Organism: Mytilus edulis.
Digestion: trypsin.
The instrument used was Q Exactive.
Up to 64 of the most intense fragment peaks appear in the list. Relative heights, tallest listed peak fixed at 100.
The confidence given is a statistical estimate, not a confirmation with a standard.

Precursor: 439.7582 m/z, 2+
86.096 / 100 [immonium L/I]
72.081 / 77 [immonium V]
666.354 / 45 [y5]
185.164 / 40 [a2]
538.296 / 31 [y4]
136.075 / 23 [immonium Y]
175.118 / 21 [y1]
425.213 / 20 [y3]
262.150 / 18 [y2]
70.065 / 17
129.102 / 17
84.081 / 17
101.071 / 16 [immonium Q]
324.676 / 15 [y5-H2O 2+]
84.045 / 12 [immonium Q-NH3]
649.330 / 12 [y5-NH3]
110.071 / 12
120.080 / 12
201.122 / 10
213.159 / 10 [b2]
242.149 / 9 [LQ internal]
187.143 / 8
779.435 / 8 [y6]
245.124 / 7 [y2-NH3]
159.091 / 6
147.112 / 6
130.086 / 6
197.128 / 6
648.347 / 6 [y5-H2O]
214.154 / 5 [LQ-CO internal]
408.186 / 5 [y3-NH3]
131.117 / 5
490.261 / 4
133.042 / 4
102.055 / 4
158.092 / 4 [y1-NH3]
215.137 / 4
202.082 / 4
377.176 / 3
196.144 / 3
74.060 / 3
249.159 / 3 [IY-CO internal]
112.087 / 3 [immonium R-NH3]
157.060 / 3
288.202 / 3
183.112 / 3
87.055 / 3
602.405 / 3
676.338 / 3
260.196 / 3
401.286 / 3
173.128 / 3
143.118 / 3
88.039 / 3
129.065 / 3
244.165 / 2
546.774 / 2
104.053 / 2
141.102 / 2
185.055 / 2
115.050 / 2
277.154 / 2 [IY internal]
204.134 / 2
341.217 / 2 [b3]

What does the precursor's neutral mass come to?
877.502 Da, which is the difference m/z − 1.00728 multiplied by 2.

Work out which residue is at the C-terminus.
Arginine (R)

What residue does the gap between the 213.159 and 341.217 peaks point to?
The peaks are 128.058 apart, matching glutamine (Q) with residue mass 128.059.

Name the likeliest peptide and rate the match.
VLQIYSR [99%]

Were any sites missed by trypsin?
Missed sites: 0.

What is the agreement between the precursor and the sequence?
The expected m/z is 439.7584, making the error -0.3 ppm.

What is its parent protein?
ABCG8 (MEDL_32609, A0A8S3SLC7), residues 997 to 1003.